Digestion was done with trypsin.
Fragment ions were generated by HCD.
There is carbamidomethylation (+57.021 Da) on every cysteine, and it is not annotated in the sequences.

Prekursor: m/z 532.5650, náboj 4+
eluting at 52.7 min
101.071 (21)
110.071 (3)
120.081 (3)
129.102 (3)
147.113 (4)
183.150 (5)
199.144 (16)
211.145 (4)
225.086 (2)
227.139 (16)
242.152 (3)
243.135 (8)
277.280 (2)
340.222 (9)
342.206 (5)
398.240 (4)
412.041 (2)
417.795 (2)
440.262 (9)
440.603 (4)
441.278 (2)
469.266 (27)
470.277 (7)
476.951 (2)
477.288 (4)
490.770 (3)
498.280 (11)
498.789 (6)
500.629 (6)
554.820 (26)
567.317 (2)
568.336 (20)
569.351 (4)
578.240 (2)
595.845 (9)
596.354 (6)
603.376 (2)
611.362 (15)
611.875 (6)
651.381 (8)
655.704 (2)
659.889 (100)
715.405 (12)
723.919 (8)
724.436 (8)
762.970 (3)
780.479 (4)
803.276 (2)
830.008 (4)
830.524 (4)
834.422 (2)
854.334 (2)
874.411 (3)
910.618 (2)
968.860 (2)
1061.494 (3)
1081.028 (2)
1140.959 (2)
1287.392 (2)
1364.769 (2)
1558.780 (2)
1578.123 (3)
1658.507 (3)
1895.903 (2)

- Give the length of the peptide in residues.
  18 amino acid residues.

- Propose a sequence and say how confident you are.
  1) (ac)-ALIEVLQPLIAEHQARRK, 0.99

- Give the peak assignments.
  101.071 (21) [immonium Q]
110.071 (3) [immonium H]
120.081 (3) [n/a]
129.102 (3) [y1-H2O]
147.113 (4) [y1]
183.150 (5) [internal PL-CO]
199.144 (16) [a2]
211.145 (4) [internal PL]
225.086 (2) [n/a]
227.139 (16) [b2]
242.152 (3) [internal LQ]
243.135 (8) [internal IE]
277.280 (2) [n/a]
340.222 (9) [b3]
342.206 (5) [n/a]
398.240 (4) [y6++]
412.041 (2) [n/a]
417.795 (2) [n/a]
440.262 (9) [y11+++]
440.603 (4) [n/a]
441.278 (2) [n/a]
469.266 (27) [b4]
470.277 (7) [n/a]
476.951 (2) [n/a]
477.288 (4) [n/a]
490.770 (3) [n/a]
498.280 (11) [y8++]
498.789 (6) [n/a]
500.629 (6) [n/a]
554.820 (26) [y9++]
567.317 (2) [n/a]
568.336 (20) [b5]
569.351 (4) [n/a]
578.240 (2) [n/a]
595.845 (9) [n/a]
596.354 (6) [n/a]
603.376 (2) [n/a]
611.362 (15) [y10++]
611.875 (6) [n/a]
651.381 (8) [y11-NH3++]
655.704 (2) [n/a]
659.889 (100) [y11++]
715.405 (12) [y12-NH3++]
723.919 (8) [y12++]
724.436 (8) [n/a]
762.970 (3) [n/a]
780.479 (4) [n/a]
803.276 (2) [n/a]
830.008 (4) [n/a]
830.524 (4) [n/a]
834.422 (2) [n/a]
854.334 (2) [n/a]
874.411 (3) [n/a]
910.618 (2) [n/a]
968.860 (2) [n/a]
1061.494 (3) [n/a]
1081.028 (2) [n/a]
1140.959 (2) [n/a]
1287.392 (2) [n/a]
1364.769 (2) [n/a]
1558.780 (2) [n/a]
1578.123 (3) [n/a]
1658.507 (3) [n/a]
1895.903 (2) [n/a]

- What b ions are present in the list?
  b2, b3, b4 and b5.